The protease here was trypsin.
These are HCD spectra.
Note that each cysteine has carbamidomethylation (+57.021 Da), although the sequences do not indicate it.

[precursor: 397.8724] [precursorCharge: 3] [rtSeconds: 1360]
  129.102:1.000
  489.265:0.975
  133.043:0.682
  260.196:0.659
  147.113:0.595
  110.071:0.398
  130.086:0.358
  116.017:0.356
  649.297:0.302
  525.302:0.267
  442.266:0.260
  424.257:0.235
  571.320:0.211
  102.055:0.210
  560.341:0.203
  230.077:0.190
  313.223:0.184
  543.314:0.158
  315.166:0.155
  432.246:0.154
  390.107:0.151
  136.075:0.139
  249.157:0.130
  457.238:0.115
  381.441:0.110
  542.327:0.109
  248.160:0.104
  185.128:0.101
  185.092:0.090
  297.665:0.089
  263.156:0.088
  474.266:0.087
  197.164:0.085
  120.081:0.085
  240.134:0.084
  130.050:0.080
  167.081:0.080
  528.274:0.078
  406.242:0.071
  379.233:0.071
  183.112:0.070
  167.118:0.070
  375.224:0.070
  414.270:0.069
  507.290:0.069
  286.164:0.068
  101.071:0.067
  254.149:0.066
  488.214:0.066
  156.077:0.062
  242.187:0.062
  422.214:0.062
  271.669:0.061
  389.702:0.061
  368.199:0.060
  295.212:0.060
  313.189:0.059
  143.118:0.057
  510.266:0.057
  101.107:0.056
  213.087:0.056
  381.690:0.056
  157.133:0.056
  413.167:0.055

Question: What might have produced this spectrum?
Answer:
  KALETCGGDLK: 99%

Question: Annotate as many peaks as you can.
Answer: 101.107 [a1] | 102.055 [Imm-E] | 129.102 [y1-H2O] | 130.086 [y1-NH3] | 133.043 [Imm-C(cam)] | 147.113 [y1] | 157.133 [internal AL-CO] | 183.112 [b2-NH3] | 185.128 [internal AL] | 230.077 [internal GGD] | 242.187 [y2-H2O] | 260.196 [y2] | 263.156 [b5-H2O++] | 295.212 [b3-H2O] | 313.223 [b3] | 375.224 [y3] | 390.107 [internal CGGD] | 414.270 [a4] | 424.257 [b4-H2O] | 432.246 [y4] | 442.266 [b4] | 489.265 [y5] | 525.302 [b5-H2O] | 543.314 [b5] | 649.297 [y6]

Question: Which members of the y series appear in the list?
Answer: y1, y2, y3, y4, y5 and y6.

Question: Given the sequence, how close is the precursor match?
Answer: theoretical_mz=397.8728; error=-1.0 ppm.

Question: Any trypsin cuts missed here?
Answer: n = 1; after K1.